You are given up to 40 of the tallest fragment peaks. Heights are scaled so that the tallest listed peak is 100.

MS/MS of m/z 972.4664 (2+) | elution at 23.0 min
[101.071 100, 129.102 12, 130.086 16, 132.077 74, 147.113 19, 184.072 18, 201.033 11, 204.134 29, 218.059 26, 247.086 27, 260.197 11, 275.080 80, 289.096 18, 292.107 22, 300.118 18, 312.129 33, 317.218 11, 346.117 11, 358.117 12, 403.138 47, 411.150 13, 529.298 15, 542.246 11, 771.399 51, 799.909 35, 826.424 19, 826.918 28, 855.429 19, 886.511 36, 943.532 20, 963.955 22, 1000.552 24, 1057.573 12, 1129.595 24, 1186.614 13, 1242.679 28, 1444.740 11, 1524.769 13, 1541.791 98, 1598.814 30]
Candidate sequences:
1. [+57.0215]-GC[+57.0215]QPSDIENPRGSQTIK (prob. 0.70)
Annotated peaks: 101.071 (Q immonium); 1541.791 (y14); 275.080 (b2); 771.399 (y14++); 403.138 (b3); 886.511 (y8); 1242.679 (y11); 826.918 (y15-NH3++); 247.086 (a2); 1129.595 (y10); 1000.552 (y9); 963.955 (p-NH3++); 147.113 (y1); 826.424 (y15-H2O++); 300.118 (int PSD); 289.096 (int C[+57.0215]Q); 130.086 (y1-NH3); 1524.769 (y14-NH3); 129.102 (y1-H2O); 542.246 (int PSDIE); 1444.740 (y13); 260.197 (y2)

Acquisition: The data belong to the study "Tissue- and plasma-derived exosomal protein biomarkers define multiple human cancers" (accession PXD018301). Species in the dataset: Homo sapiens and Mus musculus. Experimental condition: strain: 4T1 (breast cancer cell line); material: exosomes from cell culture supernatant; extract: sequential ultracentrifugation, tryptic digest. Digested with trypsin. Ions fragmented via HCD.